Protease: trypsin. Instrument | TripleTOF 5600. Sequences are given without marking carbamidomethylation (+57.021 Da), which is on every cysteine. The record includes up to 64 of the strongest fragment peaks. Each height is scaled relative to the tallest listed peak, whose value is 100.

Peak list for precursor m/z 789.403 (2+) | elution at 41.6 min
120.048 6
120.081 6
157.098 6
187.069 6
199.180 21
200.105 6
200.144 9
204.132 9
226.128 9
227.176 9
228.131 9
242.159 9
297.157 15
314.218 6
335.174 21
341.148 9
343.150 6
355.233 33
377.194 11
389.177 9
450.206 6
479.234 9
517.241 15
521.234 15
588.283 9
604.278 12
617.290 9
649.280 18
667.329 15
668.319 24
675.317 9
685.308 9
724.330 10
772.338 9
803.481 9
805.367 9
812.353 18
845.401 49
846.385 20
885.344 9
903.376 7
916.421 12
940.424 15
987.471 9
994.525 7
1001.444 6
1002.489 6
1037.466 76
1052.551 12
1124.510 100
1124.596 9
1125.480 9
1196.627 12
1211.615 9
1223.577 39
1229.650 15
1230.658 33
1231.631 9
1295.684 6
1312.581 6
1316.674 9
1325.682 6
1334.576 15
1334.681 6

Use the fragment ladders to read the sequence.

The 2+ precursor at m/z 789.403 corresponds to a neutral mass of 1576.791 Da.

From the C-terminus, the y series, with water plus one proton (19.018) as its origin:
y2 204.132: +185.114 = a gap that could be G + K
y3 335.174: +131.042 = M
y4 450.206: +115.032 = D
y5 521.234: +71.028 = A
y7 812.353: +291.119 = a gap that could be Q + Y
y8 940.424: +128.071 = Q
y9 1037.466: +97.042 = P
y10 1124.510: +87.044 = S
y11 1223.577: +99.067 = V
Last y -> MH+ (whole peptide): 354.22 = a gap, not read here

The b-ion series, read from the N-terminus, with a start of 1.007 (one proton):
b2 227.176: +226.169 = a gap consistent with L/I + L/I
b3 355.233: +128.057 = Q

The steps fix <226.169>QVSPQ<291.119>ADM<185.114>, where a mass stands for residues that they leave open.

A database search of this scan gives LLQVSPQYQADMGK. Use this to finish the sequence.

LL weighs 226.168, for the gap of 226.169.
YQ weighs 291.122, for the gap of 291.119.
GK weighs 185.116, for the gap of 185.114.
Total: 1576.792 Da calculated, 1576.791 Da from the precursor.

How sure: 99%
Peak labels:
a(2) 199.180
y(2) 204.132
b(2) 227.176
y(3) 335.174
b(3) 355.233
y(4) 450.206
int PQYQ 517.241
y(5) 521.234
y(7) 812.353
y(8) 940.424
y(9) 1037.466
y(10) 1124.510
y(11) 1223.577